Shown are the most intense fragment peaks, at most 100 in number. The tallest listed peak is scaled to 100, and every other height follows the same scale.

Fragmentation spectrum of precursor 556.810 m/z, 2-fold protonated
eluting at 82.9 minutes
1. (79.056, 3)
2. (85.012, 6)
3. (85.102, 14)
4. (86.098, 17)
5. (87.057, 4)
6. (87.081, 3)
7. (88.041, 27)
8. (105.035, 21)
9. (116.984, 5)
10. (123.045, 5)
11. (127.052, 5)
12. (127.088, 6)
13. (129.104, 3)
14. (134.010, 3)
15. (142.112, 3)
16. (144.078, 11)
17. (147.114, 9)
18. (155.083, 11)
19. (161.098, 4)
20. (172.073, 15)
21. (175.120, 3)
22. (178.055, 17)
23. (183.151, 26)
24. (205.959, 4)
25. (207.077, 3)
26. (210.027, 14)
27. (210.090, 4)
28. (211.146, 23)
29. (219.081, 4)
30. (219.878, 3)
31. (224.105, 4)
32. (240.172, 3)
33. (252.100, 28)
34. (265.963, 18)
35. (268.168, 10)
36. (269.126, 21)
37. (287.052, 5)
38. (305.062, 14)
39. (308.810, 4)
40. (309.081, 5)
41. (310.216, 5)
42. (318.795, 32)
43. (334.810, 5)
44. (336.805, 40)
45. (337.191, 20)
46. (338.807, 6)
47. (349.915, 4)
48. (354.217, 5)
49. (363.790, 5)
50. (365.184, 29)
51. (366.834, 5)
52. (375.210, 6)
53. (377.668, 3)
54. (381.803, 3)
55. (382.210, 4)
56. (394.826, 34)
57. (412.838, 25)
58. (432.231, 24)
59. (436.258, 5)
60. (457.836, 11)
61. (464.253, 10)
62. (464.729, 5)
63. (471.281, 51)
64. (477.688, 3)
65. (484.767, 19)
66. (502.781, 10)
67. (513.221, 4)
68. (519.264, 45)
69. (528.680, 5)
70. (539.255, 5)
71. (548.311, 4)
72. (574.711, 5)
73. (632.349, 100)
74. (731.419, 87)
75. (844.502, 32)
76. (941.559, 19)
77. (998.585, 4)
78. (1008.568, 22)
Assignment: NGPLVISGPMK [high]
PTMs: none; Elemental formula: C49H85N13O14S; Calculated mass: 1111.6060 Da; Cleavages seen: 9 of 10; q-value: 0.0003; Order not fixed by the main ion series: P9-M10
Fragment annotation: 147.114: y1; 375.210: y3; 432.231: y4; 519.264: y5; 632.349: y6; 731.419: y7; 844.502: y8; 941.559: y9; 471.281: y9(2+); 998.585: y10; 172.073: b2; 269.126: b3; 382.210: b4; 129.104: y1-H2O; 252.100: b3-NH3; 365.184: b4-NH3; 464.253: b5-NH3; 87.057: a1; 144.078: a2; 354.217: a4; 127.088: internal GP-CO; 155.083: internal GP; 183.151: internal PL-CO; 211.146: internal PL; 268.168: internal GPL; 310.216: internal PLV; 86.098: immonium L/I

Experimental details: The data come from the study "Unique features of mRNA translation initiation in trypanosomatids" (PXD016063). The study covers Leishmania tarentolae and Trypanosoma cruzi strain CL Brener. The study determines the cryo-EM structure of the 43S pre-initiation complex from Trypanosoma cruzi and compares features with mammals. Mass spectrometry identified the protein composition of purified initiation complexes, including a kinetoplastid-specific DDX60-like helicase. Peptides were generated by digestion with trypsin. Measurements were performed with Q Exactive as the instrument.